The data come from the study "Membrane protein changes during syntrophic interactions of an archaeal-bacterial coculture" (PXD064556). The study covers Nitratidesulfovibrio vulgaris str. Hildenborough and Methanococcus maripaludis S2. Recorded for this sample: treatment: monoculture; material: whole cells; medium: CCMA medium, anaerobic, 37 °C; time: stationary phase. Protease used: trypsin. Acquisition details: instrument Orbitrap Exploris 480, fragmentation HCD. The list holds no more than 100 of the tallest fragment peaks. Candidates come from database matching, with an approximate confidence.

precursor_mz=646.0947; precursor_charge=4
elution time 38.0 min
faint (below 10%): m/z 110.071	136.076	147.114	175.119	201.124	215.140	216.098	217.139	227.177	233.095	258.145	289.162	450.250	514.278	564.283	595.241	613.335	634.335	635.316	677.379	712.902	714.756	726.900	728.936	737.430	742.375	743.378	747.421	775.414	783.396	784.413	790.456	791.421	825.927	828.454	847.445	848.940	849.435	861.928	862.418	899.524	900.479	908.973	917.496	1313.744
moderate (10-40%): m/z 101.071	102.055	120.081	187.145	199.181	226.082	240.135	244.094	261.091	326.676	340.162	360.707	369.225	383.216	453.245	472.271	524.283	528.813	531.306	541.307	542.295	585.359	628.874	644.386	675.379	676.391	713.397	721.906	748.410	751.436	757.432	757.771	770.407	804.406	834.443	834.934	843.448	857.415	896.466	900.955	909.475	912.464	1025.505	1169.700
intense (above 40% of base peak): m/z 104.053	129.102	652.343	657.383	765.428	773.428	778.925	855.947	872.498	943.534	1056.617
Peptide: TTHLAQLMENEGSILAVEINKNR
Chance of being right: 0.99
Mods: none; Mass error: +6.5 ppm; Backbone bonds with an ion: 19 of 22; Source protein: Putative proliferating-cell nucleolar antigen (MMP1126, Q6LY65); Position in protein: 119-141; Observed mass: 2580.350 Da
Peak labels: 765.428 = b7; 943.534 = y8; 652.343 = b6; 657.383 = y12^2; 104.053 = M immonium; 773.428 = y6; 872.498 = y7; 1056.617 = y9; 778.925 = y14^2; 843.448 = y15^2; 834.934 = y15-17^2; 102.055 = E immonium; 528.813 = y9^2; 524.283 = b5; 721.906 = y13^2; 644.386 = y5; 472.271 = y8^2; 531.306 = y4; 199.181 = internal-IL-28; 896.466 = b8; 453.245 = b4; 834.443 = y15-18^2; 244.094 = internal-EN; 628.874 = y11^2; 909.475 = y16^2 M+1; 770.407 = y14-17^2; 226.082 = internal-EN-18; 585.359 = y10^2; 340.162 = b3; 1025.505 = b9; 261.091 = internal-ME; 240.135 = internal-GSI-18; 326.676 = b6^2; 383.216 = b7^2; 748.410 = b7-17; 101.071 = Q immonium; 713.397 = y13-17^2; 1169.700 = y10; 258.145 = internal-GSI; 737.430 = a7; 908.973 = y16^2; 110.071 = H immonium; 635.316 = b6-17; 712.902 = y13-18^2; 747.421 = b7-18; 227.177 = internal-IL; 634.335 = b6-18; 289.162 = y2; 514.278 = y4-17; 233.095 = internal-ME-28; 450.250 = internal-HLAQ; 201.124 = internal-SI; 175.119 = y1; 216.098 = internal-EN-28; 1313.744 = y12